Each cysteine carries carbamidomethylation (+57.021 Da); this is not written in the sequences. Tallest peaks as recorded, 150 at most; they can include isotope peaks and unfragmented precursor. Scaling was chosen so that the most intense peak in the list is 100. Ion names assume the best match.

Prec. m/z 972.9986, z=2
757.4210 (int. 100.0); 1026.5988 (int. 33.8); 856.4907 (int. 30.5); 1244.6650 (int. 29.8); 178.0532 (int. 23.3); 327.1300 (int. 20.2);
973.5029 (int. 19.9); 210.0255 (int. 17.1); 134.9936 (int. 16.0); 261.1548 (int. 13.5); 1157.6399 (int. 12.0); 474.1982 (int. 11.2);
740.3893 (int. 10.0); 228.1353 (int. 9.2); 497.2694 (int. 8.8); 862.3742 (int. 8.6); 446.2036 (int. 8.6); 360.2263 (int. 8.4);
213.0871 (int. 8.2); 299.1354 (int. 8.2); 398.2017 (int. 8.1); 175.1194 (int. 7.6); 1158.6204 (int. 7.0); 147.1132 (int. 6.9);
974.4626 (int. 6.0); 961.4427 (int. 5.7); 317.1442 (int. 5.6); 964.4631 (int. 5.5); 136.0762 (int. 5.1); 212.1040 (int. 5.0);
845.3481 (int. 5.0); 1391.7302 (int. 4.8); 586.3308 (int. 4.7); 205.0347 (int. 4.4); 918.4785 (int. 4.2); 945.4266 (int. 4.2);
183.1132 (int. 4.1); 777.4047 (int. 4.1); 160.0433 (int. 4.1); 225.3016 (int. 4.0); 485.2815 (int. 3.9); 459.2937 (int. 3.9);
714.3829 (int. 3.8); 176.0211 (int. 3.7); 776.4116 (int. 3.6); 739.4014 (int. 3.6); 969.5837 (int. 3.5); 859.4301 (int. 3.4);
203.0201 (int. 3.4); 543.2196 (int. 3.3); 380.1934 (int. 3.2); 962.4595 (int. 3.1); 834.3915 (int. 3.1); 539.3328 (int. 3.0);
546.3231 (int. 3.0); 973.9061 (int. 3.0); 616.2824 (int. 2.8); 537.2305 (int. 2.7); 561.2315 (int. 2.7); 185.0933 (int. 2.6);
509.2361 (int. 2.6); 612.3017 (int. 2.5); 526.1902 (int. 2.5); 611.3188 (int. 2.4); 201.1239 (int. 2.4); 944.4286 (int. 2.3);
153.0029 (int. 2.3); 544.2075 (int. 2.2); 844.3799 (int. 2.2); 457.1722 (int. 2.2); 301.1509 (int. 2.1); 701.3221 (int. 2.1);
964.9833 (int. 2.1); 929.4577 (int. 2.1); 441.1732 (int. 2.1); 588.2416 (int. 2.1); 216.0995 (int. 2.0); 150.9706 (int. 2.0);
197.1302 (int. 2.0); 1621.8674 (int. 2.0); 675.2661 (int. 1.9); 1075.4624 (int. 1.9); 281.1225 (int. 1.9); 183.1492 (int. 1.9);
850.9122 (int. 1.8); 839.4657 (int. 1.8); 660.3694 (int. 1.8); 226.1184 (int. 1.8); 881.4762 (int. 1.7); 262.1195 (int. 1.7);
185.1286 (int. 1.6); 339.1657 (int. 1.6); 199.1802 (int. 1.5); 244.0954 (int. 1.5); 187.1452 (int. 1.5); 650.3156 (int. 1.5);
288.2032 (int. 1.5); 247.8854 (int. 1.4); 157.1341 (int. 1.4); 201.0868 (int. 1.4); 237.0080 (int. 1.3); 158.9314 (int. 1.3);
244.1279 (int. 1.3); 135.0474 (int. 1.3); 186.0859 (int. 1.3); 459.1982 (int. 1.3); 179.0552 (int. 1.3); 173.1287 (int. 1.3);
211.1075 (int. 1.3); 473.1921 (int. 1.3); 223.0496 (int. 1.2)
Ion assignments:
| m/z | ion |
|---|---|
| 147.1132 | y1 |
| 185.0933 | int. PD-CO |
| 197.1302 | int. VP |
| 211.1075 | b2-NH3 |
| 212.1040 | int. NP |
| 213.0871 | int. PD |
| 228.1353 | b2 |
| 244.1279 | y2-NH3 |
| 261.1548 | y2 |
| 262.1195 | int. NF |
| 281.1225 | int. PNS-H2O |
| 299.1354 | int. PNS |
| 301.1509 | int. NSV |
| 327.1300 | int. NPD |
| 360.2263 | y3 |
| 398.2017 | int. VPNS |
| 441.1732 | int. NPDN |
| 459.2937 | y4 |
| 474.1982 | int. PDNF |
| 485.2815 | y9²⁺ |
| 497.2694 | int. PNSVV |
| 537.2305 | b5-NH3 |
| 546.3231 | y5 |
| 561.2315 | int. PDNFS |
| 611.3188 | int. PNSVVN |
| 660.3694 | y6 |
| 701.3221 | b6 |
| 739.4014 | y7-H2O |
| 740.3893 | y7-NH3 |
| 757.4210 | y7 |
| 839.4657 | y8-NH3 |
| 850.9122 | y16-NH3²⁺ |
| 856.4907 | y8 |
| 859.4301 | y16²⁺ |
| 969.5837 | y9 |
| 1026.5988 | y10 |
| 1157.6399 | y11 |
| 1244.6650 | y12 |
| 1391.7302 | y13 |
Plausible peptides:
- INPDNFSMGIVPNSVVNK: 99%
Chemical formula: C85H137N23O27S; Matched intensity: 58%; From protein: mRNA-decapping enzyme subunit 1 (DCP1, Q12517); Protein positions: 148-165; Taxon: Saccharomyces cerevisiae; Neutral mass: 1943.983 Da; Order not shown by the fragments: I1-N2, P3-N5

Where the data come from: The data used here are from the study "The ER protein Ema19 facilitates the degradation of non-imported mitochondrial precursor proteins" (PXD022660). The study's record names Chlamydomonas reinhardtii and Saccharomyces cerevisiae. The sample: material: cell lysate; medium: full medium with 2% glucose; extract: GFP-Trap co-immunoprecipitation, on-bead tryptic digest. The proteins had been digested by trypsin. Instrument = Q Exactive HF. Processing: isotope clusters collapsed and converted to charge 1; other peaks left as measured.